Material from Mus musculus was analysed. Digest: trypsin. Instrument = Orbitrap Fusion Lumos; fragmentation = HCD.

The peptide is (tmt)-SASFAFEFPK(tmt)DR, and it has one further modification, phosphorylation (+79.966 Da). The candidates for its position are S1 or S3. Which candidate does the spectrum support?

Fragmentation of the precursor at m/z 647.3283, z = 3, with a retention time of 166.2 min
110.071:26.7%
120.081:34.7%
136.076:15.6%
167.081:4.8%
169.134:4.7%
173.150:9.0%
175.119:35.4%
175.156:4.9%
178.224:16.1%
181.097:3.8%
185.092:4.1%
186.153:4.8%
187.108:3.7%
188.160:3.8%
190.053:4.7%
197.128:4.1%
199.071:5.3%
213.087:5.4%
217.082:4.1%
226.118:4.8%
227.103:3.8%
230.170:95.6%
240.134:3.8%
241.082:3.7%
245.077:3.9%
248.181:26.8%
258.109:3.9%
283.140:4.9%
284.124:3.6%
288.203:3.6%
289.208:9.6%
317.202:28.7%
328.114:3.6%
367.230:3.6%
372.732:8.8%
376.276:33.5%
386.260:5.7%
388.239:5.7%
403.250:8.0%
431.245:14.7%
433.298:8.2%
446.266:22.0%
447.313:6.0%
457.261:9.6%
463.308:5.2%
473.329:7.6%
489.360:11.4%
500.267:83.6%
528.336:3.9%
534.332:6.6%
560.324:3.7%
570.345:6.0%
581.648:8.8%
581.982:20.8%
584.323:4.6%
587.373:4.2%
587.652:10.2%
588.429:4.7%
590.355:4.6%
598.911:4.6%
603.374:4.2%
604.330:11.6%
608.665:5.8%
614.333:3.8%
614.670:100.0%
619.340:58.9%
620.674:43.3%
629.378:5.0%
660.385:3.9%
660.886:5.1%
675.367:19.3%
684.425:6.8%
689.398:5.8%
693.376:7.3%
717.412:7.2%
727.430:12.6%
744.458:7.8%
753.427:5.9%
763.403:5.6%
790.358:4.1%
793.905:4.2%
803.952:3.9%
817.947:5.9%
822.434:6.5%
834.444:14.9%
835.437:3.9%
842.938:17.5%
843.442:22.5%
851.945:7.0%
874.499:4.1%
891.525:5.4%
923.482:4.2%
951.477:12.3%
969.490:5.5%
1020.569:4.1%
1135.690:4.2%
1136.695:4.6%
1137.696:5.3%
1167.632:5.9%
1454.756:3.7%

Take b1 at 317.202 and b2 at 388.239: this evidence fits S3 and not S1. Result: site S3, (tmt)-SAS(ph)FAFEFPK(tmt)DR.

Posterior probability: 99%
Fragment ions:
| m/z | ion |
|---|---|
| 120.081 | Imm-F |
| 175.119 | y1 |
| 230.170 | tag ion |
| 289.208 | a1 |
| 317.202 | b1 |
| 372.732 | y4²⁺ |
| 388.239 | b2 |
| 446.266 | y5²⁺ |
| 457.261 | b3-H3PO4 |
| 570.345 | PK(tmt)D internal |
| 584.323 | y7²⁺ |
| 604.330 | b4-H3PO4 |
| 614.670 | precursor-H3PO4³⁺ |
| 675.367 | b5-H3PO4 |
| 693.376 | y9²⁺ |
| 717.412 | FPK(tmt)D internal |
| 727.430 | y4-NH3 |
| 744.458 | y4 |
| 763.403 | y11-H3PO4²⁺ |
| 822.434 | b6-H3PO4 |
| 834.444 | b11-H3PO4²⁺ |
| 874.499 | y5-NH3 |
| 891.525 | y5 |
| 951.477 | b7-H3PO4 |
| 1020.569 | y6 |
| 1167.632 | y7 |
| 1454.756 | y10-H3PO4 |